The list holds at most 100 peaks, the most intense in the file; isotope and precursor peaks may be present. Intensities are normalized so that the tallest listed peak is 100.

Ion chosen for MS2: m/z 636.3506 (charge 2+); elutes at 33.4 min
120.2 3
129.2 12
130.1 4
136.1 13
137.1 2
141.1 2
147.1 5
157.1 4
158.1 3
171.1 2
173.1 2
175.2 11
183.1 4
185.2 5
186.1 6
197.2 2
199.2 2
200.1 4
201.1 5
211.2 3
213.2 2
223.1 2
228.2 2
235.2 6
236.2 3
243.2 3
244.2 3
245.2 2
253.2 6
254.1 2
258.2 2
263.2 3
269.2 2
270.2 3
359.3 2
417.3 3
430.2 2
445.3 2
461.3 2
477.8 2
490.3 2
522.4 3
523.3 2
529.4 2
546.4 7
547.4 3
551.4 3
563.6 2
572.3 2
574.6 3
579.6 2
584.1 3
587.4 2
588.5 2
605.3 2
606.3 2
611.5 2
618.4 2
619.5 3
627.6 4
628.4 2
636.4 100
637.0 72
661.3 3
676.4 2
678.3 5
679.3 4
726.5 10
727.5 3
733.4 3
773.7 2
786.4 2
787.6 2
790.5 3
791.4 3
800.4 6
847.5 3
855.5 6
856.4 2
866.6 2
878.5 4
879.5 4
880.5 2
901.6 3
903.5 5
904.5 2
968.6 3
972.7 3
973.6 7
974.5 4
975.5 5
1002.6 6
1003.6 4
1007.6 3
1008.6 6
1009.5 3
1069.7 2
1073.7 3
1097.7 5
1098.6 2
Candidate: LRVLEDELER
Match confidence: very strong
PTMs: none | Chemical formula: C54H94N16O19 | Precursor error: -1.2 ppm | Matched intensity: 19% | Bonds covered: 8 of 9 | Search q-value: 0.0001 | Precursor neutral mass: 1270.687 Da
Peak labels: y1 +R at 175.2 | y3 +LE at 417.3 | y4 +E at 546.4 | y5 +D at 661.3 | y6 +E at 790.5 | y7 +L at 903.5 | y8 +V at 1002.6 | b2 +LR at 270.2 | b5 +VLE at 611.5 | b6 +D at 726.5 | b7 +E at 855.5 | b8 +L at 968.6 | b9 +E at 1097.7 | y1-H2O at 157.1 | b2-NH3 at 253.2 | prec-H2O²⁺ at 627.6 | y4 isotope at 547.4 | b6 isotope at 727.5 | b7 isotope at 856.4 | y7 isotope at 904.5 | y8 isotope at 1003.6 | b9 isotope at 1098.6

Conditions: Sample from Exaiptasia diaphana. Experimental condition: material: host tissue fraction (symbionts removed). The peptides come from proteins digested with trypsin. MS/MS on Orbitrap Fusion Lumos, fragmentation by HCD. The fragment scans are low resolution (about ±0.5 m/z).